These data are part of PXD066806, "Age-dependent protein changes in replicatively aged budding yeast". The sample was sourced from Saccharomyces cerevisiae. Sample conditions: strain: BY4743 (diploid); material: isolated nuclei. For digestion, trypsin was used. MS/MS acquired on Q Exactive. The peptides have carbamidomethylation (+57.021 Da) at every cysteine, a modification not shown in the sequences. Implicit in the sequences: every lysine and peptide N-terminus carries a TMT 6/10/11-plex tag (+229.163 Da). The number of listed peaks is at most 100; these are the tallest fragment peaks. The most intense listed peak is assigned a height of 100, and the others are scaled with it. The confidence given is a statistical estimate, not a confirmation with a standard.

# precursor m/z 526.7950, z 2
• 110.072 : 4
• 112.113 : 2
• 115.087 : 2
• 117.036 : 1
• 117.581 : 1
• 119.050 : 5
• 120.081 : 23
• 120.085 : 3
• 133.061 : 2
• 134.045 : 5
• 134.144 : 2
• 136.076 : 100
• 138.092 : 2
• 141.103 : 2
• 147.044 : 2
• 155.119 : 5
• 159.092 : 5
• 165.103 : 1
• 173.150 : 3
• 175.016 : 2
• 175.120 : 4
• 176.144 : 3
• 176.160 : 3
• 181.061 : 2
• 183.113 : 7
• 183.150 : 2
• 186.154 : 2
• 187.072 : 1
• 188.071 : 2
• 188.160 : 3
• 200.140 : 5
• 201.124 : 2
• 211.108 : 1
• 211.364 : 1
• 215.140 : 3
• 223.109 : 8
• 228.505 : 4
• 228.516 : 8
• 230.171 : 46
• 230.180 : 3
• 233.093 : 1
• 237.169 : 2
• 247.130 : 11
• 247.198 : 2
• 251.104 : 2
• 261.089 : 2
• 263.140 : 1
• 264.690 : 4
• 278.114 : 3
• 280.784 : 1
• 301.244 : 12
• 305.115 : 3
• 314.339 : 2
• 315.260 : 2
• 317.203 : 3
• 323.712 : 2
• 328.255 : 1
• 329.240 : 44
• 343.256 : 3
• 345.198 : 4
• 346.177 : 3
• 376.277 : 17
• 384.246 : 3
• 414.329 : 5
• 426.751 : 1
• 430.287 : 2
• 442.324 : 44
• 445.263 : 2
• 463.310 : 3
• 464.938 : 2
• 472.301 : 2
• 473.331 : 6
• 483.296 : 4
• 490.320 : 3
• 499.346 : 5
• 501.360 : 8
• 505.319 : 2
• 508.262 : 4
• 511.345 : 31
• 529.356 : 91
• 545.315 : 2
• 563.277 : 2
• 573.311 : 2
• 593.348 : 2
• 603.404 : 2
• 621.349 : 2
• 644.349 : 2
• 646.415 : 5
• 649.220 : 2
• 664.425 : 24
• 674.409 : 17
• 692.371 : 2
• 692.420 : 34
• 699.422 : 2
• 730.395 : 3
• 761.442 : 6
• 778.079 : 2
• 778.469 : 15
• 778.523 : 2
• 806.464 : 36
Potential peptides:
  VLSYNLD	fairly high, 95%
Modifications: only the fixed ones
Formula: C45[13C]4H78N9[15N]O15
Mass error: +0.2 ppm
Bond coverage: 6 of 6
Protein: Membrane-bound O-acyltransferase GUP1 (GUP1, P53154)
Residues: 226-232
Organism: Saccharomyces cerevisiae
Termini: one end was not made by the enzyme
Order not shown by the fragments: none
Ions assigned: 136.076 is immonium Y; 529.356 is b3; 230.171 is tag ion; 442.324 is b2; 329.240 is b1; 806.464 is b5; 692.420 is b4; 511.345 is b3-H2O; 664.425 is a4; 674.409 is b4-H2O; 778.469 is a5; 301.244 is a1; 247.130 is y2; 501.360 is a3; 223.109 is internal SY-CO; 183.113 is internal LS-H2O; 414.329 is a2; 134.045 is y1; 278.114 is internal YN; 201.124 is internal LS; 251.104 is internal SY; 233.093 is internal SY-H2O